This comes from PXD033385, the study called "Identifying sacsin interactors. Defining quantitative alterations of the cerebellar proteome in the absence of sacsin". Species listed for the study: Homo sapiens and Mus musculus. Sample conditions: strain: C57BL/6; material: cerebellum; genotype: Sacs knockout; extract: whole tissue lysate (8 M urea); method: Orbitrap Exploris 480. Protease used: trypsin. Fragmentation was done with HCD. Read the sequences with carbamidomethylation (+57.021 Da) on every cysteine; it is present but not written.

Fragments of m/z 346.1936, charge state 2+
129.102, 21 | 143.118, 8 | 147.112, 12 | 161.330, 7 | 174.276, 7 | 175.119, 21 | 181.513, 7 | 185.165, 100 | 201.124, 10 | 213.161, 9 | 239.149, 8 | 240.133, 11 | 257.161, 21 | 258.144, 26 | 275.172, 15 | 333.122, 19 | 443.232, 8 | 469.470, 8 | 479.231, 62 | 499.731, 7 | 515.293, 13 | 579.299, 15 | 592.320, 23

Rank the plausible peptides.
* VIM[Oxidation]GAGK [95%]

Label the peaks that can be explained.
129.102 is y1-H2O, 147.112 is y1, 185.165 is a2, 213.161 is b2, 257.161 is y3-H2O, 258.144 is y3-NH3, 275.172 is y3, 333.122 is internal-M[Oxidation]GAG, 479.231 is y5, 592.320 is y6

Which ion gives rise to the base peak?
m/z 185.165 is a2: the first 2 residues (VI), charge 1+, minus CO.